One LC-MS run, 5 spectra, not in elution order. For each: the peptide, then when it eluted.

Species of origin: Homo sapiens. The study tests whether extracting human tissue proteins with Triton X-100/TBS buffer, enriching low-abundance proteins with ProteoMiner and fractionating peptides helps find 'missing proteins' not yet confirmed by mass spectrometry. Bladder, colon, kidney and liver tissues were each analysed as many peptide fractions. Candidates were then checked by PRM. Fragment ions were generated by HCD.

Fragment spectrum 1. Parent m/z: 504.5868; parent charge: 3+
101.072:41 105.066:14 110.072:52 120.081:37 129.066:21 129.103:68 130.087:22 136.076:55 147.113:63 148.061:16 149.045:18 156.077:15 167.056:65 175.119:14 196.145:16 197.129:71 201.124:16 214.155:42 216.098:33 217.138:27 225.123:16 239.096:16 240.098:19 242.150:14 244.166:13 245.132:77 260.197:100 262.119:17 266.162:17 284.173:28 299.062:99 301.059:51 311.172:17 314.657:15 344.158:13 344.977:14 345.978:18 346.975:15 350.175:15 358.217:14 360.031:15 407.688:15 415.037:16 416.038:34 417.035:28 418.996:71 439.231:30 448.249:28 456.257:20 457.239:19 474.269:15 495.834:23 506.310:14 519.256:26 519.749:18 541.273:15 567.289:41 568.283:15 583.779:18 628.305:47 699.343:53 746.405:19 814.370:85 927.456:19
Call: QLSQQLDASEQHK
Est. probability: 99%
Labelled peaks: 814.370: y7, 129.103: y1-18, 147.113: y1, 699.343: y6, 110.072: H immonium, 628.305: y5, 214.155: a2, 567.289: b5-18, 101.072: a1, 439.231: b4-18, 284.173: y2, 519.256: y9-18^2, 130.087: y1-17, 457.239: b4, 927.456: y8, 583.779: y10-17^2, 519.749: y9-17^2, 266.162: y2-18, 311.172: b3-18, 225.123: b2-17, 407.688: y7^2, 350.175: y6^2, 541.273: y4, 314.657: y5^2, 242.150: b2, 344.158: int. SQQ
Retention time: 27.4 min

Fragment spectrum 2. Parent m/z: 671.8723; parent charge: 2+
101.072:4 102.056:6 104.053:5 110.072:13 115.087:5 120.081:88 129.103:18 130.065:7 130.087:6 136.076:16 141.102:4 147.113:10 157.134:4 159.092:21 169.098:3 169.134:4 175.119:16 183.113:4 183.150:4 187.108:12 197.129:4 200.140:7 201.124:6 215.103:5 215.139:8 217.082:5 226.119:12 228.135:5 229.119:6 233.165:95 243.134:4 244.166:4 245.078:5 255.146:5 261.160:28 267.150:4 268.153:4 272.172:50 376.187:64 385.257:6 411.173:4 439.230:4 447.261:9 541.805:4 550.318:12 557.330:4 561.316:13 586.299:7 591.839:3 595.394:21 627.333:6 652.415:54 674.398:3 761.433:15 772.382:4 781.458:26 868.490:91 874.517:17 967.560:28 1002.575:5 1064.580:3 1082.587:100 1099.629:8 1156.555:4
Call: FIDVSEGPLIPR
Est. probability: 99%
Labelled peaks: 1082.587: y10, 233.165: a2, 868.490: y8, 120.081: F immonium, 376.187: b3, 652.415: y6, 272.172: y2, 261.160: b2, 967.560: y9, 781.458: y7, 595.394: y5, 175.119: y1, 187.108: int. VS, 102.056: E immonium, 385.257: y3, 229.119: int. ID, 201.124: int. ID-28, 217.082: int. SE, 215.103: int. DV, 255.146: y2-17, 169.098: int. VS-18, 1064.580: y10-18
Retention time: 71.2 min

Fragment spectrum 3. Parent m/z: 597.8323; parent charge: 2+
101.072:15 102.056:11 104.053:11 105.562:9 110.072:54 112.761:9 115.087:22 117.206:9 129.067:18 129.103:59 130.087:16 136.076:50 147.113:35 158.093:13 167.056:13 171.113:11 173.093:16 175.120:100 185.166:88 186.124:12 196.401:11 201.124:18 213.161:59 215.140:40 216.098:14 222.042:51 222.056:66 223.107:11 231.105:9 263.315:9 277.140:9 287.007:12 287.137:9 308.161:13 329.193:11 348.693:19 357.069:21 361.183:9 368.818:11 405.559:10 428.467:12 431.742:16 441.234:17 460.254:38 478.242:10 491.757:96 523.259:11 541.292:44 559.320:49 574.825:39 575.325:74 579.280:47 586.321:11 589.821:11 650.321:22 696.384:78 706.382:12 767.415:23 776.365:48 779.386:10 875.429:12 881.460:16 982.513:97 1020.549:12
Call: IVTNAHVVADR
Est. probability: 99%
Labelled peaks: 175.120: y1, 982.513: y9, 491.757: y9^2, 185.166: a2, 696.384: y6, 213.161: b2, 110.072: H immonium, 559.320: y5, 541.292: y10^2, 460.254: y4, 767.415: y7, 348.693: y6^2, 201.124: int. VT, 441.234: y8^2, 881.460: y8, 216.098: int. TN, 158.093: y1-17, 1020.549: b10, 171.113: int. VA, 361.183: y3, 287.137: int. TNA
Retention time: 26.6 min

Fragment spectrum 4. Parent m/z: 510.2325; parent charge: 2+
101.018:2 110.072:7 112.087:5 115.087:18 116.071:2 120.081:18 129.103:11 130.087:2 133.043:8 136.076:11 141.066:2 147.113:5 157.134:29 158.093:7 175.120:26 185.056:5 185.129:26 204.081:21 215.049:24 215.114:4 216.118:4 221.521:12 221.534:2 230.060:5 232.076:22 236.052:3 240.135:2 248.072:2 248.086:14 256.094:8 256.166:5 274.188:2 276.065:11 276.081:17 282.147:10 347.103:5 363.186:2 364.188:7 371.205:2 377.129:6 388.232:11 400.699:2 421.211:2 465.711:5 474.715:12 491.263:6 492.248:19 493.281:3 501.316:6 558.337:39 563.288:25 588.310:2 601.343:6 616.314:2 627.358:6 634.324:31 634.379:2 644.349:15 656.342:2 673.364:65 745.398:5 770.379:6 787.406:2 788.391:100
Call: AC[+57.0215]DN[+0.9840]GLNVR
Est. probability: 99%
Labelled peaks: 788.391: y7, 673.364: y6, 558.337: y5, 175.120: y1, 232.076: b2, 204.081: a2, 474.715: y8^2, 276.065: int. C[+57.0215]D, 388.232: y3, 133.043: C(cam) immonium, 158.093: y1-17, 501.316: y4, 770.379: y7-18, 465.711: y8-18^2, 112.087: R-17 immonium, 347.103: b3, 274.188: y2, 371.205: y3-17, 656.342: y6-17, 248.072: int. C[+57.0215]D-28
Retention time: 26.1 min

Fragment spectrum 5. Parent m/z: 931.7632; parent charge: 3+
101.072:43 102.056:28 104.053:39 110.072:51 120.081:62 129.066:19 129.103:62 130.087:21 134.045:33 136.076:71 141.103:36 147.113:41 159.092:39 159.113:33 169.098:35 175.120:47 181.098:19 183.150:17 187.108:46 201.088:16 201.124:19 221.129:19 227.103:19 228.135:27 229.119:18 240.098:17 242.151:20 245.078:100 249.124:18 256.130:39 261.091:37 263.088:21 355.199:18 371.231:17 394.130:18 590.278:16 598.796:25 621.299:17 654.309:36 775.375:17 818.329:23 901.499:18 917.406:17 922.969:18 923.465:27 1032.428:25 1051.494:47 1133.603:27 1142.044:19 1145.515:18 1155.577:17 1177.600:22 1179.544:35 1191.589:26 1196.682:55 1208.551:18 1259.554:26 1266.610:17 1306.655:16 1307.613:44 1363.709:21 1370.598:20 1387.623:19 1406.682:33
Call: VSSVMDRFEQQVQNLDVHTSVMED
Est. probability: 99%
Labelled peaks: 245.078: y2-18, 120.081: F immonium, 110.072: H immonium, 1051.494: b9, 187.108: b2, 1307.613: b11, 101.072: Q immonium, 104.053: M immonium, 256.130: b3-18, 261.091: int. ME, 654.309: b11^2, 169.098: b2-18, 1179.544: b10, 159.113: a2, 1406.682: b12, 134.045: y1, 102.056: E immonium, 228.135: int. QV, 1191.589: b21-18^2, 1259.554: y11, 1032.428: y9, 818.329: y7, 263.088: y2, 1370.598: y12-17, 1387.623: y12, 201.124: int. LD-28, 1142.044: b20-18^2, 1145.515: y10, 229.119: int. LD, 355.199: b4-18, 394.130: y3, 775.375: b7, 917.406: y8, 590.278: b10^2
Retention time: 91.4 min